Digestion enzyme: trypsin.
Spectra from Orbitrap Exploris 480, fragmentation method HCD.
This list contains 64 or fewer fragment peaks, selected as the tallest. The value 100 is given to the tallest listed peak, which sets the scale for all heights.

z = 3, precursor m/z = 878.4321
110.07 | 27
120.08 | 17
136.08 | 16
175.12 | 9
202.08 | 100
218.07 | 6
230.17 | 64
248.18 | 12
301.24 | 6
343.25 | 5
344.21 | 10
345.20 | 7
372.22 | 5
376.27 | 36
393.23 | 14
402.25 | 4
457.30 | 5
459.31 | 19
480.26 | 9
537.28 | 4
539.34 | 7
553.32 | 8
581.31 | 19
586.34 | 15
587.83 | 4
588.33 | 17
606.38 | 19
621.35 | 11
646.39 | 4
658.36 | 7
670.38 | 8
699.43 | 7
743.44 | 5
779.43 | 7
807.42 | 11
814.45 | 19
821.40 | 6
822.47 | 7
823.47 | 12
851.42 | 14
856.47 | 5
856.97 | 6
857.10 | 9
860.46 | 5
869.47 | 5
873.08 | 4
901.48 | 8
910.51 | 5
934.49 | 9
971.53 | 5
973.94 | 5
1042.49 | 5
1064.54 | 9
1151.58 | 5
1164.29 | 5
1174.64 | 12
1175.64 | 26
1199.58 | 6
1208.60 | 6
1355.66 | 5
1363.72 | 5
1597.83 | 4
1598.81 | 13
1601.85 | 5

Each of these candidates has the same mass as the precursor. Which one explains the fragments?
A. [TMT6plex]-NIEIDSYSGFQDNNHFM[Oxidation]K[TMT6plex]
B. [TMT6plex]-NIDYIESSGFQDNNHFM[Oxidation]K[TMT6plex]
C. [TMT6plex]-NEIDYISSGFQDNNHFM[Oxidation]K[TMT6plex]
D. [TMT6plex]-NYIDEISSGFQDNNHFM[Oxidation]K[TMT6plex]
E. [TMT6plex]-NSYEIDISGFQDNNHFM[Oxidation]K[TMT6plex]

Select A ([TMT6plex]-NIEIDSYSGFQDNNHFM[Oxidation]K[TMT6plex]). b and y ions matched to peaks: 12 for A, 9 for B, 9 for C, 8 for D and 8 for E.

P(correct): 0.99
Peak assignments:
- Imm-H, 110.07
- Imm-F, 120.08
- Imm-Y, 136.08
- whole tag, 230.17
- b1, 344.21
- y1, 376.27
- b2, 457.30
- y2-CH4SO, 459.31
- b3, 586.34
- y3-CH4SO, 606.38
- y3, 670.38
- b4, 699.43
- y4-CH4SO, 743.44
- b5, 814.45
- precursor-CH4SO+++, 857.10
- b6, 901.48
- y6-CH4SO, 971.53
- b15-NH3++, 973.94
- b7, 1064.54
- b8, 1151.58
- b9, 1208.60
- b10, 1355.66